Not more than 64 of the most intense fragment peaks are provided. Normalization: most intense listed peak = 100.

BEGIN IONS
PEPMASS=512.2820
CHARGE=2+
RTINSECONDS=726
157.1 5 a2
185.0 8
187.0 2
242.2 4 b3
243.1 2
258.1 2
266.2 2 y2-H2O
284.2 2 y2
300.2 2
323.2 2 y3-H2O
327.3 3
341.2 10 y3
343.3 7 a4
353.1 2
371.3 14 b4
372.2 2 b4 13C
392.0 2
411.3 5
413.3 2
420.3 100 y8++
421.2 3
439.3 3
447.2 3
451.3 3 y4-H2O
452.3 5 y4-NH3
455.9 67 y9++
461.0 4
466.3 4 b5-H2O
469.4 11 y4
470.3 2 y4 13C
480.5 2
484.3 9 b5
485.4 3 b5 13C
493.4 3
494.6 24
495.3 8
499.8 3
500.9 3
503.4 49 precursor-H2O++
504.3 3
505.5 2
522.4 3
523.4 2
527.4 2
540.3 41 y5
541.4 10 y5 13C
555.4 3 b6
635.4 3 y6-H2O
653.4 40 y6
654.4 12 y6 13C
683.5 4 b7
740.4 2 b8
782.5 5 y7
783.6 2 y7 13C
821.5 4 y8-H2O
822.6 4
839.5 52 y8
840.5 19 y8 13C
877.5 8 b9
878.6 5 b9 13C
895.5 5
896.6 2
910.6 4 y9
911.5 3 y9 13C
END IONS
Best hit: LAGEIAQGHK
Match confidence: near certain
Elemental formula: C44H74N14O14
Share of listed intensity explained: 83%
Stretches of unproven order: none

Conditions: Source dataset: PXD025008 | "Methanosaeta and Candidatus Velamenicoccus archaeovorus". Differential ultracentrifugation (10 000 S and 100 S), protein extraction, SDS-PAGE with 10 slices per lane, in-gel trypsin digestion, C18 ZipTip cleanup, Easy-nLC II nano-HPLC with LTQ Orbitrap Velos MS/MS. The sample: run type: fraction series; organism: Methanosaeta and Candidatus Velamenicoccus archaeovorus (enrichment culture); material: cells; medium: methanogenic medium with limonene as carbon source; extract: 10 000 S pellet (10kS cells); fraction: gel slice 01. The digest was prepared with trypsin. Tandem mass spectra were obtained on LTQ Orbitrap Velos by means of CID fragmentation. Expect fragment mass errors of up to 0.5 m/z.